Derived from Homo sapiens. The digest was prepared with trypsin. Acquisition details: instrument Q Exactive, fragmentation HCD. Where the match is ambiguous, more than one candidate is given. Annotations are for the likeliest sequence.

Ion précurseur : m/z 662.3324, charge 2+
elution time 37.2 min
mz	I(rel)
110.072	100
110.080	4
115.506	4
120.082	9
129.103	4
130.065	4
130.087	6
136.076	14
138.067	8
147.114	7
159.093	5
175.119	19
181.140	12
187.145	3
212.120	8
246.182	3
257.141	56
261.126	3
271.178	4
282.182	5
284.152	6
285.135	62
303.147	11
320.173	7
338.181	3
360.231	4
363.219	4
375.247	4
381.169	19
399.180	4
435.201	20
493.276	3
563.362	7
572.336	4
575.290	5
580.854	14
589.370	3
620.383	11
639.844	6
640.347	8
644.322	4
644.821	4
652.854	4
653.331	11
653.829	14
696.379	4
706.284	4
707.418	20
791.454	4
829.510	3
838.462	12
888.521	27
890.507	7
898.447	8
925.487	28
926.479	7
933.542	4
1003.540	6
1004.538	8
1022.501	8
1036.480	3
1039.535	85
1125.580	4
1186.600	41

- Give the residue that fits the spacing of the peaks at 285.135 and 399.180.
  Spacing 114.045 -> asparagine (N), residue mass 114.043.

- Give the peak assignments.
  y1 181.140, y5 563.362, y6 620.383, y7 707.418, y8 838.462, y9 925.487, y10 1039.535, y11 1186.600, b2 285.135, b3 399.180, y10-NH3 1022.501, b3-H2O 381.169, a2 257.141, precursor-H2O(2+) 653.331, precursor-NH3(2+) 653.829, imm. H 110.072, imm. F 120.082

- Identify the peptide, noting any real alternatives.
  HFNSMSGPATLR(+6.02), confident, 99%

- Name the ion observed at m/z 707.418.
  m/z 707.418 is identified as y7, representing the last 7 residues (SGPATLR), charge 1+.

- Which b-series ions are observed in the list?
  b2 and b3.